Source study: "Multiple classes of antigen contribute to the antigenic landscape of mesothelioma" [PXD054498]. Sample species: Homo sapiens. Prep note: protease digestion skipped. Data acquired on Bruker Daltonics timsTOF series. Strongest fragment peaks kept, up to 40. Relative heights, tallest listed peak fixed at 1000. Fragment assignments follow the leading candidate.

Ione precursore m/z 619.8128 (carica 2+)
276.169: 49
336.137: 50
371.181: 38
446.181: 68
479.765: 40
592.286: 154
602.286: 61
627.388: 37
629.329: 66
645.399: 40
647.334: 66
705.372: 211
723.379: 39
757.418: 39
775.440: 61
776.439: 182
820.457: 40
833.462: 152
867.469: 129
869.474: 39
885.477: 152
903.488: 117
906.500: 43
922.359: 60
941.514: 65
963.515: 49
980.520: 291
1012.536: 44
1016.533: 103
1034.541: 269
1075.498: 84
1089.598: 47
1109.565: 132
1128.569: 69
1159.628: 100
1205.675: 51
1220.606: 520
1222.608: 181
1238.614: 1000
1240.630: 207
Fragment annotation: y2 +MW (336.137), y4 +KQ (592.286), y5 +L (705.372), y6 +K (833.462), y7 +F (980.520), y8 +E (1109.565), b5 (647.334), b6 +K (775.440), b7 +Q (903.488), b8 +M (1034.541), y3-H2O (446.181), y7-NH3 (963.515), b5-H2O (629.329), b6-H2O (757.418), b7-H2O (885.477), b8-H2O (1016.533), prec (1238.614)
Peptide candidates: {"EEFKLKQMW": "high, 99%"}
PTMs: none
Elemental formula: C58H87N13O15S
Monoisotopic mass: 1237.6165 Da
Backbone bonds with an ion: 8 of 8
Protein: Isocitrate dehydrogenase [NADP] cytoplasmic (IDH1, O75874)
Position in protein: 84-92
Organism: Homo sapiens
Order not fixed by the main ion series: none